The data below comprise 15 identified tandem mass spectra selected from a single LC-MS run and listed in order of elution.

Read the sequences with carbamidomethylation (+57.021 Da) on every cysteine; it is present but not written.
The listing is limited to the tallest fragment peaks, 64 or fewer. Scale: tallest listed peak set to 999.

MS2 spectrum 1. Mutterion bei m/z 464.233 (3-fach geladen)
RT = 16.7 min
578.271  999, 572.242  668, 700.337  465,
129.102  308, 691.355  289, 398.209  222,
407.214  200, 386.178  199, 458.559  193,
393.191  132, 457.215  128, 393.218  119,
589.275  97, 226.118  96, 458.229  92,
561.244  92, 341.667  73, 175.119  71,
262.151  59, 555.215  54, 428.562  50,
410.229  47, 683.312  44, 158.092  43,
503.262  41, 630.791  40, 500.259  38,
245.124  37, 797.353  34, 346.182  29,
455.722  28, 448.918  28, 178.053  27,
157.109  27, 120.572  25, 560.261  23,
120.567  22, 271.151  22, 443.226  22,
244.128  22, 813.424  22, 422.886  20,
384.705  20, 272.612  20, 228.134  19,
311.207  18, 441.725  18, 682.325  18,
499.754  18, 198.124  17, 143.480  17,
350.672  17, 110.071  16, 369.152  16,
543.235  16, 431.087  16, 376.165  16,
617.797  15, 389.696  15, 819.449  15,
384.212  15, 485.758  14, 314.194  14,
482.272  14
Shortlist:
  RNDADKINAMSR (prob. 0.99)
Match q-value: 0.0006
Neutral mass: 1389.677 Da
Residues the ladder does not order: N8-A9
Explained peaks:
175.119  y1
262.151  y2
393.191  y3
578.271  y5
691.355  y6
346.182  y6++
819.449  y7
410.229  y7++
503.262  y9++
617.797  y11++
271.151  b2
386.178  b3
457.215  b4
572.242  b5
700.337  b6
350.672  b6++
813.424  b7
407.214  b7++
499.754  b9++
157.109  y1-H2O
158.092  y1-NH3
245.124  y2-NH3
376.165  y3-NH3
560.261  y5-H2O
561.244  y5-NH3
369.152  b3-NH3
555.215  b5-NH3
682.325  b6-H2O
683.312  b6-NH3
341.667  b6-H2O++
398.209  b7-H2O++
455.722  b8-NH3++
458.229  parent-H2O+++
458.559  parent-NH3+++
228.134  int(IN)
244.128  int(DK)

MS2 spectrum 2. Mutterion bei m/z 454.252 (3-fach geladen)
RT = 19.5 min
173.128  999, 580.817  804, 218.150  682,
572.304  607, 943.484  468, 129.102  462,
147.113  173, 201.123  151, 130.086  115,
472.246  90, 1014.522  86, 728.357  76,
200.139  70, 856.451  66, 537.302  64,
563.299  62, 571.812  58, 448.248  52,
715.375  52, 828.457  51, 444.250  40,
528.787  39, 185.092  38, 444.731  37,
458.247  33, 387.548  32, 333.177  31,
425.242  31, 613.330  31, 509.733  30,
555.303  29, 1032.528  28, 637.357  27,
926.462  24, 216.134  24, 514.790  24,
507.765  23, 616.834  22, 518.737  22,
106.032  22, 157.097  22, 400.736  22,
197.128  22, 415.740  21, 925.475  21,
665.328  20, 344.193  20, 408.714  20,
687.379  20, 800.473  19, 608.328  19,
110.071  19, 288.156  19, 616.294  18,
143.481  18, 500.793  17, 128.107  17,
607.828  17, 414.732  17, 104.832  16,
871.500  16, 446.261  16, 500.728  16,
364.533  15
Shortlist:
  SLSKDREVLDAK (prob. 0.99)
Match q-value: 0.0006
Neutral mass: 1359.734 Da
Residues the ladder does not order: K4-D5
Explained peaks:
147.113  y1
218.150  y2
333.177  y3
446.261  y4
415.740  y7++
537.302  y9++
580.817  y10++
387.548  y10+++
637.357  y11++
425.242  y11+++
201.123  b2
288.156  b3
687.379  b6
344.193  b6++
408.714  b7++
458.247  b8++
514.790  b9++
572.304  b10++
607.828  b11++
129.102  y1-H2O
130.086  y1-NH3
200.139  y2-H2O
528.787  y9-NH3++
571.812  y10-H2O++
563.299  b10-H2O++
173.128  a2
448.248  parent-H2O+++
216.134  int(SK)
608.328  b11++ 13C

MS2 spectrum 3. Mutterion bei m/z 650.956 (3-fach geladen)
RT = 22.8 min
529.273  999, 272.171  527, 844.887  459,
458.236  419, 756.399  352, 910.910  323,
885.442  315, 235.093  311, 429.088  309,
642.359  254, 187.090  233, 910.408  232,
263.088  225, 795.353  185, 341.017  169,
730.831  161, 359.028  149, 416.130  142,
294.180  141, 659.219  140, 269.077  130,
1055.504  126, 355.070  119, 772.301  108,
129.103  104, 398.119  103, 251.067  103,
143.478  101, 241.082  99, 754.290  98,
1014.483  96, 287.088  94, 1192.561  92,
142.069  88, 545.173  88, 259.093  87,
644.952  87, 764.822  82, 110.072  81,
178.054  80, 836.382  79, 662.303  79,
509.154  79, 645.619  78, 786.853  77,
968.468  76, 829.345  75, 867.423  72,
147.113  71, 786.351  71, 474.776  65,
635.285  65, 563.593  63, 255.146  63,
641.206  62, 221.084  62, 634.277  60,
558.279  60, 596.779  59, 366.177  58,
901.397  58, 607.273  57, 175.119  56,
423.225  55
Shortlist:
  MMVEHMHSTSKNDEFK (prob. 0.99)
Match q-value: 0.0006
Neutral mass: 1949.846 Da
Residues the ladder does not order: S10-D13
Explained peaks:
147.113  y1
294.180  y2
423.225  y3
867.423  y7
968.468  y8
1055.504  y9
1192.561  y10
596.779  y10++
662.303  y11++
730.831  y12++
795.353  y13++
844.887  y14++
563.593  y14+++
910.408  y15++
607.273  y15+++
263.088  b2
764.822  b13++
829.345  b14++
129.103  y1-H2O
634.277  y5-H2O
786.351  y13-H2O++
836.382  y14-NH3++
901.397  y15-H2O++
235.093  a2
644.952  parent-H2O+++
366.177  int(VEH)
110.072  imm H
786.853  y13-H2O++ 13C
910.910  y15++ 13C

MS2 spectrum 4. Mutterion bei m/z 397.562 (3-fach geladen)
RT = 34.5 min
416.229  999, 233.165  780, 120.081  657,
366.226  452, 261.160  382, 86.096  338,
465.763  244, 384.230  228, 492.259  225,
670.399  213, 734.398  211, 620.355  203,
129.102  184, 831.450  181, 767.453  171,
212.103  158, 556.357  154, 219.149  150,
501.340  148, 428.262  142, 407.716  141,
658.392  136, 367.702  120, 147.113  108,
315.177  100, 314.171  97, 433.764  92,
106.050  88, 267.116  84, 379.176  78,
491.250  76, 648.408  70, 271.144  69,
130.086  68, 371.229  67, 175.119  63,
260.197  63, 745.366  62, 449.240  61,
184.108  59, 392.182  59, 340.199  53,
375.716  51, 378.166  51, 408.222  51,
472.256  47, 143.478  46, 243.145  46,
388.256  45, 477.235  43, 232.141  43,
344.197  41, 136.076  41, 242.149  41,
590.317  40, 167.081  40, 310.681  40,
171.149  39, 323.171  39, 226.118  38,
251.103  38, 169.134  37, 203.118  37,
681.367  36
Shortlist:
  LFVPNKLM[Oxidation]GR (prob. 0.99)
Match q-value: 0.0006
Neutral mass: 1189.664 Da
Residues the ladder does not order: L1-F2
Explained peaks:
175.119  y1
232.141  y2
379.176  y3
492.259  y4
620.355  y5
310.681  y5++
734.398  y6
367.702  y6++
831.450  y7
416.229  y7++
465.763  y8++
261.160  b2
315.177  y3-CH4SO
428.262  y4-CH4SO
556.357  y5-CH4SO
670.399  y6-CH4SO
767.453  y7-CH4SO
384.230  y7-CH4SO++
407.716  y7-NH3++
433.764  y8-CH4SO++
233.165  a2
184.108  int(PN-CO)
212.103  int(PN)
243.145  int(NK)
340.199  int(PNK)
344.197  int(FVP)
86.096  imm L/I
120.081  imm F

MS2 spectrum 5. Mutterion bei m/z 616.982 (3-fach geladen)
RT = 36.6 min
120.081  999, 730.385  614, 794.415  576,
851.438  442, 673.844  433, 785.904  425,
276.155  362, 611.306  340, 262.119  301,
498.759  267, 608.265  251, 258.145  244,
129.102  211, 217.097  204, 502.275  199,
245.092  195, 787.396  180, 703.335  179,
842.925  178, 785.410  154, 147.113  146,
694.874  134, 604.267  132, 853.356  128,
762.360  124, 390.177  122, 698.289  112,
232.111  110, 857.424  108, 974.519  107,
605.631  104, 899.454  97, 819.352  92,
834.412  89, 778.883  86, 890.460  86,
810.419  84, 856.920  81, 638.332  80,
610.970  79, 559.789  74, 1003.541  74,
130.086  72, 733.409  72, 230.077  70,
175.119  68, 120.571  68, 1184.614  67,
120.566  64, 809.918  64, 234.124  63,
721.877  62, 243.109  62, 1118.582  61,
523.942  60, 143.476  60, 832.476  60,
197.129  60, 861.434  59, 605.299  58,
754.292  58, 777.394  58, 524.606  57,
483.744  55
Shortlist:
  FNQLDLDLKNKEDEK (prob. 0.99)
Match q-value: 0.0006
Neutral mass: 1847.924 Da
Residues the ladder does not order: D5-L6, N10-D13
Explained peaks:
147.113  y1
276.155  y2
762.360  y6
890.460  y7
1003.541  y8
502.275  y8++
559.789  y9++
673.844  y11++
730.385  y12++
794.415  y13++
851.438  y14++
262.119  b2
390.177  b3
787.396  b13++
129.102  y1-H2O
130.086  y1-NH3
258.145  y2-H2O
721.877  y12-NH3++
785.410  y13-H2O++
785.904  y13-NH3++
245.092  b2-NH3
778.883  b13-NH3++
234.124  a2
611.306  parent-NH3+++
243.109  int(NQ)
120.081  imm F

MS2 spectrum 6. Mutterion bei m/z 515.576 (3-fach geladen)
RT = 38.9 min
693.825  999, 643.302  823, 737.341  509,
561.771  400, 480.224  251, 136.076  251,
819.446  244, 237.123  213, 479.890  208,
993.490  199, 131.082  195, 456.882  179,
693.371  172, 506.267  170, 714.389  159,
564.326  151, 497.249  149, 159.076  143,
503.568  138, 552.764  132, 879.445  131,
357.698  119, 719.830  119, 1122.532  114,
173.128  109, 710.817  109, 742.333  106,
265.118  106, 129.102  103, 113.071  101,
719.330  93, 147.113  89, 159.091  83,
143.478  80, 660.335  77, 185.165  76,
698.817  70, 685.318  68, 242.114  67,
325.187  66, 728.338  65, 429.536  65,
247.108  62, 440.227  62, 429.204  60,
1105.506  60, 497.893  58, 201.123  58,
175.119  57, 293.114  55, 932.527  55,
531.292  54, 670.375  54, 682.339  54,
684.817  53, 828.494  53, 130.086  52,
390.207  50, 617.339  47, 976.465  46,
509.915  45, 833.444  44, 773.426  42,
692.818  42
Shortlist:
  ASTYENWENRFK (prob. 0.99)
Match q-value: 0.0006
Neutral mass: 1543.706 Da
Residues the ladder does not order: N9-F11
Explained peaks:
147.113  y1
564.326  y4
693.371  y5
879.445  y6
440.227  y6++
993.490  y7
497.249  y7++
1122.532  y8
561.771  y8++
643.302  y9++
429.204  y9+++
693.825  y10++
737.341  y11++
159.076  b2
129.102  y1-H2O
130.086  y1-NH3
976.465  y7-NH3
1105.506  y8-NH3
552.764  y8-H2O++
684.817  y10-H2O++
685.318  y10-NH3++
728.338  y11-H2O++
242.114  b3-H2O
131.082  a2
237.123  int(TY-CO)
247.108  int(TY-H2O)
265.118  int(TY)
293.114  int(YE)
136.076  imm Y
159.091  imm W
429.536  y9+++ 13C

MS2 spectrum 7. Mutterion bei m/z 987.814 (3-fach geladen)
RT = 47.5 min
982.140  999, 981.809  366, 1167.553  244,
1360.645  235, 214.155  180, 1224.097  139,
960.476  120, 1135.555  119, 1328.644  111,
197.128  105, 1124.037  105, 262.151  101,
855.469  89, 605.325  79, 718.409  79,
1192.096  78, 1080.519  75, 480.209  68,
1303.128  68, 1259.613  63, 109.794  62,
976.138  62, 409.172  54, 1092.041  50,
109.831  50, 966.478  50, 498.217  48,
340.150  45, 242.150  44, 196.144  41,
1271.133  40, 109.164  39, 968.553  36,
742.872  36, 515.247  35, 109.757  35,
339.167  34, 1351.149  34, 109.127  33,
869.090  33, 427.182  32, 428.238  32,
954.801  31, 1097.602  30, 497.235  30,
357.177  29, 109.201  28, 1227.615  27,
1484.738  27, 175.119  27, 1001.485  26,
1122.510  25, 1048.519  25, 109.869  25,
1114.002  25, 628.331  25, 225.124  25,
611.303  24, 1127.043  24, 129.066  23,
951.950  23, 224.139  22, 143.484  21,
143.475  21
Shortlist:
  QIDSALSSGTVM[Oxidation]RDSNGEEIHLTLESR (prob. 0.99)
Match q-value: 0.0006
Neutral mass: 2960.420 Da
Residues the ladder does not order: Q1-I2, G9-T10, M12-D14, S15-E18, T23-E25
Explained peaks:
175.119  y1
262.151  y2
605.325  y5
718.409  y6
855.469  y7
428.238  y7++
968.553  y8
1097.602  y9
1484.738  y13
742.872  y13++
951.950  y16++
1001.485  y17++
1080.519  y19++
1124.037  y20++
1167.553  y21++
1224.097  y22++
1259.613  y23++
1303.128  y24++
869.090  y24+++
1360.645  y25++
242.150  b2
357.177  b3
515.247  b5
628.331  b6
1122.510  b21++
1048.519  y19-CH4SO++
1092.041  y20-CH4SO++
1135.555  y21-CH4SO++
1192.096  y22-CH4SO++
1227.615  y23-CH4SO++
1271.133  y24-CH4SO++
1328.644  y25-CH4SO++
224.139  b2-H2O
225.124  b2-NH3
339.167  b3-H2O
340.150  b3-NH3
427.182  b4-NH3
497.235  b5-H2O
498.217  b5-NH3
611.303  b6-NH3
1114.002  b21-NH3++
214.155  a2
966.478  parent-CH4SO+++
981.809  parent-H2O+++
982.140  parent-NH3+++

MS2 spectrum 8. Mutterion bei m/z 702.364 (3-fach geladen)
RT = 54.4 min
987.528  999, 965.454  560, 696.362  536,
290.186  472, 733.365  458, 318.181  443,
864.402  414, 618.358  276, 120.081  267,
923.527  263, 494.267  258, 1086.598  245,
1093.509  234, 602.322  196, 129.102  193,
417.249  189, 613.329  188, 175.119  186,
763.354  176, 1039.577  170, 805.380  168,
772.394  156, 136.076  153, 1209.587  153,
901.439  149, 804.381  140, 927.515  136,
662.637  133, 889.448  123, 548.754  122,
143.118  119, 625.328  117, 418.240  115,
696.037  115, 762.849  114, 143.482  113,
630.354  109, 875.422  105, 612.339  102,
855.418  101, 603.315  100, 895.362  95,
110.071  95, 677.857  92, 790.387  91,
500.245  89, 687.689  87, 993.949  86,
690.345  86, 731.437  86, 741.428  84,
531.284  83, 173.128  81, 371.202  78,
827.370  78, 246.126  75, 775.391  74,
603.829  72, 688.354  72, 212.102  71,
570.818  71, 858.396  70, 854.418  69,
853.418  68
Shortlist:
  RVDELKGTLQTMMAENIR (prob. 0.99)
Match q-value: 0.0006
Neutral mass: 2104.070 Da
Residues the ladder does not order: R1-D3, G7-L9, E15-I17
Explained peaks:
175.119  y1
531.284  y4
602.322  y5
733.365  y6
864.402  y7
965.454  y8
1093.509  y9
371.202  b3
500.245  b4
613.329  b5
741.428  b6
570.818  b10++
120.081  b2-NH3++
612.339  b11-H2O++
677.857  b12-H2O++
696.362  parent-H2O+++

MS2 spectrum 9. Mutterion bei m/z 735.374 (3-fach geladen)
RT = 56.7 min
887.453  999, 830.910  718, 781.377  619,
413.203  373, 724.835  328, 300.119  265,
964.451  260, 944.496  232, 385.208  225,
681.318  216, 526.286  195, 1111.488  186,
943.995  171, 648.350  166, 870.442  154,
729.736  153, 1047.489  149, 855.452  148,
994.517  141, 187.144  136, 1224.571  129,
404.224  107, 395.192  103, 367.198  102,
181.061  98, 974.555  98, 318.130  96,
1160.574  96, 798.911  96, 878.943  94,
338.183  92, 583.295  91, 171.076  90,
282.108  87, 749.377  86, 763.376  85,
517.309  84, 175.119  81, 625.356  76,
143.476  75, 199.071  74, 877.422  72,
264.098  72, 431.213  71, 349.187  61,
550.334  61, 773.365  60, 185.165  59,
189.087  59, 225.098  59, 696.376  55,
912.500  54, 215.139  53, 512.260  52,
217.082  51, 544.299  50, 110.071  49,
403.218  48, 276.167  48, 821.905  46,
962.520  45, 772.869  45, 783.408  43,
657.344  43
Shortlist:
  ESTILVLSHLM[Oxidation]SNDMIQTR (prob. 0.99)
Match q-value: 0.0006
Neutral mass: 2203.100 Da
Residues the ladder does not order: E1-S2
Explained peaks:
175.119  y1
276.167  y2
404.224  y3
517.309  y4
648.350  y5
763.376  y6
877.422  y7
964.451  y8
1111.488  y9
1224.571  y10
681.318  y11++
724.835  y12++
781.377  y13++
830.910  y14++
887.453  y15++
943.995  y16++
994.517  y17++
217.082  b2
318.130  b3
431.213  b4
544.299  b5
1047.489  y9-CH4SO
1160.574  y10-CH4SO
749.377  y13-CH4SO++
772.869  y13-NH3++
798.911  y14-CH4SO++
821.905  y14-H2O++
855.452  y15-CH4SO++
878.943  y15-NH3++
962.520  y17-CH4SO++
199.071  b2-H2O
300.119  b3-H2O
413.203  b4-H2O
526.286  b5-H2O
625.356  b6-H2O
189.087  a2
403.218  a4
187.144  int(TI-CO)
215.139  int(TI)
225.098  int(SH)
338.183  int(LSH)
110.071  imm H
773.365  y13-NH3++ 13C
944.496  y16++ 13C

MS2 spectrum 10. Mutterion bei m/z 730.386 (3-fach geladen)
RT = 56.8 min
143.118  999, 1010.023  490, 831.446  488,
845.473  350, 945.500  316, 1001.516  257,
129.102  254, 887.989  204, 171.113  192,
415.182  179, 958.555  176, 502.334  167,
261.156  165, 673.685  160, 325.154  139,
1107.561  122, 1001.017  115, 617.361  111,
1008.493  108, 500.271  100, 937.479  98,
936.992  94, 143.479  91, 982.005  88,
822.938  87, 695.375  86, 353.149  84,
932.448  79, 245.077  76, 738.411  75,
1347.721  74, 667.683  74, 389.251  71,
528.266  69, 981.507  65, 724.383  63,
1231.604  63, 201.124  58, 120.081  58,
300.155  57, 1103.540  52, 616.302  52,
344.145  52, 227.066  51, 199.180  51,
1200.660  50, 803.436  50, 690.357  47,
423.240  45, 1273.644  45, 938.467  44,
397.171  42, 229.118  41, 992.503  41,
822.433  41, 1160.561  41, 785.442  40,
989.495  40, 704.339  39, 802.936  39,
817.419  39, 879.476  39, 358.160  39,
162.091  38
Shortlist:
  GIEDLGEKFNQLDLDLKNK (prob. 0.99)
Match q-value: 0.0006
Neutral mass: 2188.136 Da
Residues the ladder does not order: G1-I2, D13-L14, N18-K19
Explained peaks:
261.156  y2
389.251  y3
502.334  y4
617.361  y5
845.473  y7
423.240  y7++
958.555  y8
1200.660  y10
1347.721  y11
738.411  y12++
802.936  y13++
831.446  y14++
887.989  y15++
945.500  y16++
1010.023  y17++
673.685  y17+++
171.113  b2
300.155  b3
415.182  b4
528.266  b5
989.495  b9
1103.540  b10
1231.604  b11
616.302  b11++
129.102  y1-H2O
822.433  y14-H2O++
822.938  y14-NH3++
879.476  y15-NH3++
936.992  y16-NH3++
1001.017  y17-H2O++
1001.516  y17-NH3++
397.171  b4-H2O
143.118  a2
500.271  a5
724.383  parent-H2O+++
201.124  int(DL-CO)
227.066  int(ED-H2O)
229.118  int(DL)
245.077  int(ED)
344.145  int(DLD)
358.160  int(IED)
120.081  imm F
803.436  y13++ 13C

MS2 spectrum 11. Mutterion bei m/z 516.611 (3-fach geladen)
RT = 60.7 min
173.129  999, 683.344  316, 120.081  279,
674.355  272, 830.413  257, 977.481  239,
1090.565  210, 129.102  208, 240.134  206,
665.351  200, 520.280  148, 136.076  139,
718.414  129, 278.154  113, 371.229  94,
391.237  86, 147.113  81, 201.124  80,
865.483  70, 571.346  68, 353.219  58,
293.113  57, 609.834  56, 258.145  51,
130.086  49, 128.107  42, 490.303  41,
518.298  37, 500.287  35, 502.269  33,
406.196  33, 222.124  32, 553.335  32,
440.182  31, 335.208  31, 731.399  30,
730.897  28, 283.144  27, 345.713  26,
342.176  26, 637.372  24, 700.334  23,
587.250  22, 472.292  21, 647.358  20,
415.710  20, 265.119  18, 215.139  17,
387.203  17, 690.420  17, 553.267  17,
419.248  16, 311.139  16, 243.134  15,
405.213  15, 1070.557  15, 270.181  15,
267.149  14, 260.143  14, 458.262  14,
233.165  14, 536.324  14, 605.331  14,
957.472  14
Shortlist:
  SIEKLFFYEIMK (prob. 0.99)
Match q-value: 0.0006
Neutral mass: 1546.811 Da
Residues the ladder does not order: none
Explained peaks:
147.113  y1
278.154  y2
391.237  y3
520.280  y4
683.344  y5
342.176  y5++
830.413  y6
415.710  y6++
977.481  y7
1090.565  y8
609.834  y9++
674.355  y10++
730.897  y11++
201.124  b2
458.262  b4
571.346  b5
718.414  b6
865.483  b7
129.102  y1-H2O
130.086  y1-NH3
260.143  y2-H2O
502.269  y4-H2O
665.351  y10-H2O++
553.335  b5-H2O
173.129  a2
690.420  a6
215.139  int(IE-CO)
240.134  int(EK-H2O)
243.134  int(IE)
258.145  int(EK)
265.119  int(YE-CO)
283.144  int(FY-CO)
293.113  int(YE)
311.139  int(FY)
353.219  int(IEK-H2O)
371.229  int(IEK)
406.196  int(YEI)
440.182  int(FYE)
518.298  int(EKLF)
536.324  int(KLFF)
553.267  int(FYEI)
587.250  int(FFYE)
120.081  imm F
136.076  imm Y
731.399  y11++ 13C

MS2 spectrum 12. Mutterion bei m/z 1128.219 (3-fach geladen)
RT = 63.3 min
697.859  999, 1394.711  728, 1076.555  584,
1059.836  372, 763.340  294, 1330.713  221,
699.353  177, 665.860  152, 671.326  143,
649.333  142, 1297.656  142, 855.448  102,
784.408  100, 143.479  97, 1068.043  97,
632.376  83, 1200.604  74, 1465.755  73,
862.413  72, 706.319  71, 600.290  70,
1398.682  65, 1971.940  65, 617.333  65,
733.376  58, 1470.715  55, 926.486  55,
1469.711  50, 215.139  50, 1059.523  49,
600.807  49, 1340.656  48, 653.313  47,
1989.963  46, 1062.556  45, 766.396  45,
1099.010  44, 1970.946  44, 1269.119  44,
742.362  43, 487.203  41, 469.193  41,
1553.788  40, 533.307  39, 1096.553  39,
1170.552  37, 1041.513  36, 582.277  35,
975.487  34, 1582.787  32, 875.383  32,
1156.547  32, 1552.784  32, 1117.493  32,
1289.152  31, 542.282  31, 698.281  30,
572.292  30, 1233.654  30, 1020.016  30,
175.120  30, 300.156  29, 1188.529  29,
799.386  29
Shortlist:
  ELEDIALAADEVAELM[Oxidation]TSAPPPQLVGPSAEM[Oxidation]R (prob. 0.99)
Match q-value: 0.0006
Neutral mass: 3381.635 Da
Residues the ladder does not order: E1-D4, V12-A13, M16-T17, P22-Q23, P27-M31
Explained peaks:
175.120  y1
706.319  y6
763.340  y7
862.413  y8
975.487  y9
1200.604  y11
600.807  y11++
1297.656  y12
649.333  y12++
1394.711  y13
697.859  y13++
1465.755  y14
733.376  y14++
1552.784  y15
487.203  b4
600.290  b5
671.326  b6
784.408  b7
855.448  b8
926.486  b9
1041.513  b10
1170.552  b11
1340.656  b13
1469.711  b14
1582.787  b15
1233.654  y12-CH4SO
617.333  y12-CH4SO++
1330.713  y13-CH4SO
665.860  y13-CH4SO++
469.193  b4-H2O
582.277  b5-H2O
653.313  b6-H2O
766.396  b7-H2O
1970.946  b19-H2O
215.139  a2
572.292  a5
300.156  int(DIA)
533.307  int(PPPQL)
632.376  int(PPPQLV)
1470.715  b14 13C
1553.788  y15 13C
1971.940  b19-H2O 13C

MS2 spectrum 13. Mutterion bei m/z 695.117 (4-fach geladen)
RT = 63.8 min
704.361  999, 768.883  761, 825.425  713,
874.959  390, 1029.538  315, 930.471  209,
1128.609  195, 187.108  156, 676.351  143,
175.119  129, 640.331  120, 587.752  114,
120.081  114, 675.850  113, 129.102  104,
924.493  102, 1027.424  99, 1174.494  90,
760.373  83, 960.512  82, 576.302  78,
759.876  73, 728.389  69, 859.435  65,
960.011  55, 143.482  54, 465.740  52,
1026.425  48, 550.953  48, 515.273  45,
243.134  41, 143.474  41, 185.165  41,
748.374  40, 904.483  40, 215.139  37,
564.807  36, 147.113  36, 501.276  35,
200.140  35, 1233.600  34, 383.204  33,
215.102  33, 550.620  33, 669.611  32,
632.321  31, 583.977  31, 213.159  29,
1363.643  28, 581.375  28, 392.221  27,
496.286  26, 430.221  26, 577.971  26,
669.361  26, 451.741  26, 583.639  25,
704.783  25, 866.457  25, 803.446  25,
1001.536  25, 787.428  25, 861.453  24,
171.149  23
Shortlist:
  AKASIQEMAVVLEGAQCIIGYRVDR (prob. 0.99)
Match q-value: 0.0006
Neutral mass: 2776.439 Da
Residues the ladder does not order: A1-K2, A3-E7, G20-D24
Explained peaks:
175.119  y1
383.204  y6++
496.286  y8++
576.302  y9++
640.331  y10++
675.850  y11++
704.361  y12++
768.883  y13++
825.425  y14++
550.620  y14+++
874.959  y15++
583.639  y15+++
924.493  y16++
960.011  y17++
200.140  b2
728.389  b7
859.435  b8
430.221  b8++
930.471  b9
465.740  b9++
1029.538  b10
515.273  b10++
1128.609  b11
564.807  b11++
748.374  y6-NH3
861.453  y7-NH3
759.876  y13-H2O++
760.373  y13-NH3++
185.165  int(VL-CO)
187.108  int(VD-CO)
213.159  int(VL)
215.102  int(VD)
215.139  int(LE-CO)
243.134  int(LE)
550.953  y14+++ 13C
583.977  y15+++ 13C
676.351  y11++ 13C
960.512  y17++ 13C

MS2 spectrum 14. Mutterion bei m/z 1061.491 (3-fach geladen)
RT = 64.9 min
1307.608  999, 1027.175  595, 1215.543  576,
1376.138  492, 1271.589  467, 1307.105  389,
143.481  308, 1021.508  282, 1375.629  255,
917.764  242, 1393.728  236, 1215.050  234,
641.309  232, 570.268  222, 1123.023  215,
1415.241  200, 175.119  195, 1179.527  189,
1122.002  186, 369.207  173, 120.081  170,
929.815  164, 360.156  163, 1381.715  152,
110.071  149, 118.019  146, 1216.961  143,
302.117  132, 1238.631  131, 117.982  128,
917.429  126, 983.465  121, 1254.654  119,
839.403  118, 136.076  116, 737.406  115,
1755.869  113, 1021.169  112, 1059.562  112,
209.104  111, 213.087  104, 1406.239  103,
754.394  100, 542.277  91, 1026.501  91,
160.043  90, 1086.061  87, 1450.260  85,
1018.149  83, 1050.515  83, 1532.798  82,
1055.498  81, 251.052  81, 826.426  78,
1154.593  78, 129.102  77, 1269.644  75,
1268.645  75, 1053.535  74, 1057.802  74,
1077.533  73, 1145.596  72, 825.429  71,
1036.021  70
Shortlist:
  MSTLHALADMFSSSYLSQSLCDTFASRR (prob. 0.90)
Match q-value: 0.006
Neutral mass: 3181.451 Da
Residues the ladder does not order: M1-L4, M10-D22, T23-R27
Explained peaks:
175.119  y1
737.406  y6
369.207  y6++
1122.002  y19++
1179.527  y20++
1215.050  y21++
1271.589  y22++
1307.105  y23++
1375.629  y24++
570.268  b5
641.309  b6
754.394  b7
825.429  b8
302.117  b3-H2O
542.277  a5
1055.498  parent-H2O+++
110.071  imm H
120.081  imm F
136.076  imm Y
1215.543  y21++ 13C
1307.608  y23++ 13C
1376.138  y24++ 13C

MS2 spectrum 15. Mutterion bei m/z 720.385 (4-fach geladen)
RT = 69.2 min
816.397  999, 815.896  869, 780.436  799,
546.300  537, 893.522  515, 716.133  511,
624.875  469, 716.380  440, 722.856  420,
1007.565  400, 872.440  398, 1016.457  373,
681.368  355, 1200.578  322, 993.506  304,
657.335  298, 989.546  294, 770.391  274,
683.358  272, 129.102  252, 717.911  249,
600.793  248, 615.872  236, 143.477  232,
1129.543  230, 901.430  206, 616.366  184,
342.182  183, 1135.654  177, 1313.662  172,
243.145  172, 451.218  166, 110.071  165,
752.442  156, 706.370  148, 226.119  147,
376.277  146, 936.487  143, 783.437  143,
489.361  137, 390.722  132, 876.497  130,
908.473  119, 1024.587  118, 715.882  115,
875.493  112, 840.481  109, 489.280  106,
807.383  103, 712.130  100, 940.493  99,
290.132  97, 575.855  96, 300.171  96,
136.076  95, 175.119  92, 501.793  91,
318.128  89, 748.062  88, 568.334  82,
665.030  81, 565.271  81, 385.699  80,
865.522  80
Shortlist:
  RPIEANVINKLWMIALDMSHGINSR (prob. 0.99)
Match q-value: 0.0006
Neutral mass: 2877.511 Da
Residues the ladder does not order: R1-N6, I22-S24
Explained peaks:
175.119  y1
489.280  y4
546.300  y5
683.358  y6
342.182  y6++
770.391  y7
385.699  y7++
901.430  y8
451.218  y8++
1016.457  y9
1129.543  y10
565.271  y10++
1200.578  y11
600.793  y11++
1313.662  y12
657.335  y12++
722.856  y13++
815.896  y14++
872.440  y15++
936.487  y16++
993.506  y17++
681.368  b6
780.436  b7
390.722  b7++
893.522  b8
1007.565  b9
1135.654  b10
568.334  b10++
624.875  b11++
717.911  b12++
783.437  b13++
875.493  b15++
989.546  b17++
807.383  y14-NH3++
876.497  b8-NH3
615.872  b11-H2O++
616.366  b11-NH3++
752.442  a7
865.522  a8
715.882  parent-H2O++++
716.133  parent-NH3++++
243.145  int(NK)
290.132  int(WM-CO)
300.171  int(LW)
318.128  int(WM)
110.071  imm H
716.380  parent-NH3++++ 13C
816.397  y14++ 13C

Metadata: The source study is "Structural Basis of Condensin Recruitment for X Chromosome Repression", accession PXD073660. The sample comes from Caenorhabditis elegans. The sample: treatment: BS3 cross-linking; dose: 0.5 mM BS3; extract: in-gel trypsin digest of cross-linked bands. The peptides result from digestion with trypsin. Measurements were performed with Orbitrap Ascend as the instrument.